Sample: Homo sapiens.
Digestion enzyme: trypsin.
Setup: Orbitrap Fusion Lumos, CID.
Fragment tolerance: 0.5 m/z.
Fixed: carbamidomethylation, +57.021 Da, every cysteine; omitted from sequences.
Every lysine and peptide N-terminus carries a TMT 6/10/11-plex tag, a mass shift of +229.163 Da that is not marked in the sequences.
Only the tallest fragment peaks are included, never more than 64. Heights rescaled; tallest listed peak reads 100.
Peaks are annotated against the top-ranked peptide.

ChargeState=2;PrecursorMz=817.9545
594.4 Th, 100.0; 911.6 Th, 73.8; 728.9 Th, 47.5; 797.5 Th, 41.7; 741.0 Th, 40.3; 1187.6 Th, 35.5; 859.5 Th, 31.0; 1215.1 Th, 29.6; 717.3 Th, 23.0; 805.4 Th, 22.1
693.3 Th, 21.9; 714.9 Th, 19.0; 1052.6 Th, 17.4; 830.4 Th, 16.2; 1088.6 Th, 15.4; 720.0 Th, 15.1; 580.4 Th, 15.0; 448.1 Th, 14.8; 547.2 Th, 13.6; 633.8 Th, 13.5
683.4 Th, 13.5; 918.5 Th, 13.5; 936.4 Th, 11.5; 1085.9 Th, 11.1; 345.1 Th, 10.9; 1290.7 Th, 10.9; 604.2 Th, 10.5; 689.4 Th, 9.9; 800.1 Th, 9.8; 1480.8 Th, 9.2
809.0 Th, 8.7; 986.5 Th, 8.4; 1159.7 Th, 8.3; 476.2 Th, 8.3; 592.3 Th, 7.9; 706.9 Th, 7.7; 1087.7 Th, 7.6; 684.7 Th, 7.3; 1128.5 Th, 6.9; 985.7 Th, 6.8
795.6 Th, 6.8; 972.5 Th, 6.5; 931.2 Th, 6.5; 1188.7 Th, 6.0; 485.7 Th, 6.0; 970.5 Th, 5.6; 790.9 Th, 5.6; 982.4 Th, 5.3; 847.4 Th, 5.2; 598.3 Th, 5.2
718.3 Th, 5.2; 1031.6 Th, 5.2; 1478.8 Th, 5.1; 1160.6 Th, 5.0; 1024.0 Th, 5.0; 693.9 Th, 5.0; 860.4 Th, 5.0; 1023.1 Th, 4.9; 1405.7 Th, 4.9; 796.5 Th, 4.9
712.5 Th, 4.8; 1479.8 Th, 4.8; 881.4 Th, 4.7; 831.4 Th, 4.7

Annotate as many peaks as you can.
448.1 y4, 805.4 y5, 918.5 y6, 1031.6 y7, 1088.6 y8, 1159.7 y9, 580.4 y9++, 1290.7 y10, 345.1 b1, 476.2 b2, 547.2 b3, 604.2 b4, 717.3 b5, 830.4 b6, 1187.6 b7, 594.4 b7++, 728.9 b10++, 689.4 a5, 809.0 precursor-H2O++, 718.3 b5 isotope, 831.4 b6 isotope, 1160.6 y9 isotope, 1188.7 b7 isotope

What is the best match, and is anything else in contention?
DMAGLLKPTAC [0.99]

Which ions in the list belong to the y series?
y4, y5, y6, y7, y8, y9 and y10.

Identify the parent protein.
Pyruvate carboxylase, mitochondrial (PC, P11498), residues 742 to 752.